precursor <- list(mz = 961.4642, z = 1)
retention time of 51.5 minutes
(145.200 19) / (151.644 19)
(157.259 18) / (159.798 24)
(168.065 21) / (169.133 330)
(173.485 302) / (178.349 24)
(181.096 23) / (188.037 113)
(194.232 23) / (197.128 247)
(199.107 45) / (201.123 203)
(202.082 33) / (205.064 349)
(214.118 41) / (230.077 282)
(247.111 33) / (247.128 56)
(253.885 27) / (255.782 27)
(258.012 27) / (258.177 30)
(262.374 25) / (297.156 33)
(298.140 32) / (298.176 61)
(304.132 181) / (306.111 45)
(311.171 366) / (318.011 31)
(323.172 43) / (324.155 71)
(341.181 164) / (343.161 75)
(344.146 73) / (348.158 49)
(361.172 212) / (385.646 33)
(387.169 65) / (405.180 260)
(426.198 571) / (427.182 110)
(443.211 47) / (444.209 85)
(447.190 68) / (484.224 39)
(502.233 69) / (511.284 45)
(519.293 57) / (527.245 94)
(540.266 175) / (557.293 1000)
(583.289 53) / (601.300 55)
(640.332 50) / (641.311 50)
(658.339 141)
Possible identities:
1. GM(ox)VTPVNDL - 99%
PTMs: oxidation on M2; Calculated monoisotopic mass: 960.4586 Da; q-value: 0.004; Protein: Alpha-adducin (ADD1, P35611); Measured neutral mass: 960.457 Da
Marked peaks:
mz,ion
557.293,y5
426.198,int. PVND
311.171,int. PVN
205.064,b2
169.133,int. PV-28
230.077,int. ND
405.180,b4
197.128,int. PV
361.172,y3
201.123,int. VT
304.132,b3
540.266,y5-17
341.181,b4-64
658.339,y6
343.161,y3-18
502.233,b5
387.169,b4-18
298.176,int. VTP
247.128,y2
601.300,b6
583.289,b6-18
640.332,y6-18
641.311,y6-17
348.158,int. M(ox)VT
443.211,y4-17
199.107,int. TP
214.118,int. VN
484.224,b5-18
247.111,int. M(ox)V
202.082,int. ND-28
181.096,int. TP-18

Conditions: Sample: Homo sapiens. The sample: run type: fraction series; strain: SK-N-MC expressing HLA-A*02:01; material: cells; health: Ewing sarcoma; treatment: untreated; extract: HLA class I peptides (bb7.2 immunoprecipitation); fraction: 8. Undigested sample; no protease applied. Instrument: Orbitrap Fusion.